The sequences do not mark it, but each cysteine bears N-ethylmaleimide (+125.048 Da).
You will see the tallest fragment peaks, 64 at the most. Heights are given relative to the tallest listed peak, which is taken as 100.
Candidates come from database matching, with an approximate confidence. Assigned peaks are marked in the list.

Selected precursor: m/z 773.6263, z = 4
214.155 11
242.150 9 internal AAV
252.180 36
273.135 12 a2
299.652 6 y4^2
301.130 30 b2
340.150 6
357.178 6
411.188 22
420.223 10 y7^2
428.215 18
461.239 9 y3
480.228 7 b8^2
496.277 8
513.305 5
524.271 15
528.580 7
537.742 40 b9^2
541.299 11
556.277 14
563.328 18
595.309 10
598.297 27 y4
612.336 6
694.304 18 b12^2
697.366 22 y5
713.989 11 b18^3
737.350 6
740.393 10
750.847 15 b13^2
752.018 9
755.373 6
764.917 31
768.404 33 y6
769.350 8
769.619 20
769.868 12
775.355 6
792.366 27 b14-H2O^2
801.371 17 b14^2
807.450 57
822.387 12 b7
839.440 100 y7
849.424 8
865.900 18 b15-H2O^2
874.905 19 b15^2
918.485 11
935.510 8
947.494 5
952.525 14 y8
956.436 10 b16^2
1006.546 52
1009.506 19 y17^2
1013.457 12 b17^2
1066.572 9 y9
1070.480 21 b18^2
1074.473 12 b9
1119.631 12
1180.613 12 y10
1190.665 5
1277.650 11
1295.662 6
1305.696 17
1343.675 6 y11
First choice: HYHAAIEHDPTDITFYNNIAAVHFER[+10.0083] (prob. 0.99)
Precursor error: +4.8 ppm | Matched intensity: 53% | Protein: Stress-induced-phosphoprotein 1 (Stip1, Q9VPN5) | Precursor neutral mass: 3090.476 Da

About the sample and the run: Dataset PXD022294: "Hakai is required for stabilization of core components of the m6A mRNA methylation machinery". The biological source of the sample is Drosophila melanogaster. Conditions of this sample: strain: S2R+; material: cells; silac mix: Hakai knockdown (heavy) vs lacZ control knockdown (light), forward. Digestion enzyme: trypsin. Instrument: Q Exactive Plus; fragmentation: HCD.